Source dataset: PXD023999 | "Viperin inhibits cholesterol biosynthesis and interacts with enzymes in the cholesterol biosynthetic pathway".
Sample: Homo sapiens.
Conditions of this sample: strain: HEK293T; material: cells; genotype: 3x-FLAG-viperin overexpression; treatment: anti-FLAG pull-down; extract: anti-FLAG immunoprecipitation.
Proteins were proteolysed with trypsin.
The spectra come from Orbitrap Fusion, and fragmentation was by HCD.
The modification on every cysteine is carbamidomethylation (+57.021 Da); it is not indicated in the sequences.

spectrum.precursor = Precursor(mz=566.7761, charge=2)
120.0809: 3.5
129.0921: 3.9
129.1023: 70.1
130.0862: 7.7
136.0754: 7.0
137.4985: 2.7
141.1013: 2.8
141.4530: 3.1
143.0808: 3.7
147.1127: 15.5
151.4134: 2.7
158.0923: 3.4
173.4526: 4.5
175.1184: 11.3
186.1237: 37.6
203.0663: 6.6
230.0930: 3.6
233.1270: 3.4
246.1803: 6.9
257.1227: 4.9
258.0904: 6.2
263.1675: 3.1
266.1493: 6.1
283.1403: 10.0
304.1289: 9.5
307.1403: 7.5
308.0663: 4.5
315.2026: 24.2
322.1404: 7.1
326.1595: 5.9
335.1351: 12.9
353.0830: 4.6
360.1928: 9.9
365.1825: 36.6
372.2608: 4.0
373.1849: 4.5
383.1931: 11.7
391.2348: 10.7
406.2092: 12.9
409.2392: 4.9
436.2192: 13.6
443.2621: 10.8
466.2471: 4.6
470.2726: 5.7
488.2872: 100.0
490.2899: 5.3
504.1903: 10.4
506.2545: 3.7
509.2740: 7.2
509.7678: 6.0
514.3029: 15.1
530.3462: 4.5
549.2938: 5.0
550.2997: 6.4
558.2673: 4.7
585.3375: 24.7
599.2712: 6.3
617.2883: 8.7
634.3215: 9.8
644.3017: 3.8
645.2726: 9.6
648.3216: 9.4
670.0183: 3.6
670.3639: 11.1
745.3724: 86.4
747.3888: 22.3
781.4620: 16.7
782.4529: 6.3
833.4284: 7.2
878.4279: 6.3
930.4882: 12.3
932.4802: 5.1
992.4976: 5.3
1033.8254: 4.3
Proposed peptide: SDGKPCPPFK
Confidence: 99%
Monoisotopic mass: 1131.5383 Da | Intensity explained: 39% | Bonds covered: 6 of 9 | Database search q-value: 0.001 | Protein match: Replication factor C subunit 4 (RFC4, P35249) | Location: 136-145 | Taxon: Homo sapiens
Peak annotations:
120.08 Imm-F
129.10 y1-H2O
130.09 y1-NH3
147.11 y1
203.07 b2
373.18 y6^2+
391.23 y3
488.29 y4
558.27 p-NH3^2+
645.27 b6
648.32 y5
745.37 y6
930.49 y8